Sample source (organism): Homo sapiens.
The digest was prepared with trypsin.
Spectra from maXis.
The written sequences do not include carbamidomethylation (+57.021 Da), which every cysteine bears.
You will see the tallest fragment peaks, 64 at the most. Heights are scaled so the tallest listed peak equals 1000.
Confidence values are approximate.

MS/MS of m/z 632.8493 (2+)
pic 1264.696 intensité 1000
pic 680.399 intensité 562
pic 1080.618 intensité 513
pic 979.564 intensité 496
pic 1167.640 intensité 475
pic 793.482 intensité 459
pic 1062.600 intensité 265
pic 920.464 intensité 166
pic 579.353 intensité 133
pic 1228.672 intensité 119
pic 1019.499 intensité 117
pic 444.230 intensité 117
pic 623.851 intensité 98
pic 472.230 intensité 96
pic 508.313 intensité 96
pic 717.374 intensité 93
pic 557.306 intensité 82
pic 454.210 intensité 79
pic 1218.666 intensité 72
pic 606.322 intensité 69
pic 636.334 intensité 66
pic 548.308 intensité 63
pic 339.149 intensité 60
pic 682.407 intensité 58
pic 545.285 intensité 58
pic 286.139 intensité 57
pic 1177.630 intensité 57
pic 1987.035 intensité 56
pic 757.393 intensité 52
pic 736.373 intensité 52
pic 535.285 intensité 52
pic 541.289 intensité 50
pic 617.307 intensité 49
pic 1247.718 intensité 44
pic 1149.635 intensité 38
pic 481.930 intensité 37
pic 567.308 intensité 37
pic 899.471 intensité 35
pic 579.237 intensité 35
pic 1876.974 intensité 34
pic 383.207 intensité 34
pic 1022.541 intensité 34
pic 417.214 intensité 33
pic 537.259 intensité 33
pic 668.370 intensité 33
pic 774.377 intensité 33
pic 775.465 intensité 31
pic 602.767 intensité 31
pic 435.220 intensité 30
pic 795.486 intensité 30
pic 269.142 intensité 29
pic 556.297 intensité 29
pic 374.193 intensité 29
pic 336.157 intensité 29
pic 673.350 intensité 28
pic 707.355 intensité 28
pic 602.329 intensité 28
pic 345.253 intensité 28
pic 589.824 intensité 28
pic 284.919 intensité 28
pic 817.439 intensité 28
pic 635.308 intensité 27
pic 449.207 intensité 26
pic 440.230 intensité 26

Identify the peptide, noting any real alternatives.
PSTWLTAYVVK [confident, 99%]

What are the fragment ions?
1264.696 = precursor; 680.399 = y6; 1080.618 = y9; 979.564 = y8; 1167.640 = y10; 793.482 = y7; 1062.600 = y9-H2O; 920.464 = b8; 579.353 = y5; 623.851 = precursor-H2O(2+); 508.313 = y4; 454.210 = b4-H2O; 286.139 = b3; 757.393 = b7; 1149.635 = y10-H2O; 775.465 = y7-H2O; 336.157 = int. TAY; 345.253 = y3

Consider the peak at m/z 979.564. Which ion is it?
m/z 979.564 represents y8, namely the last 8 residues (WLTAYVVK), charge 1+.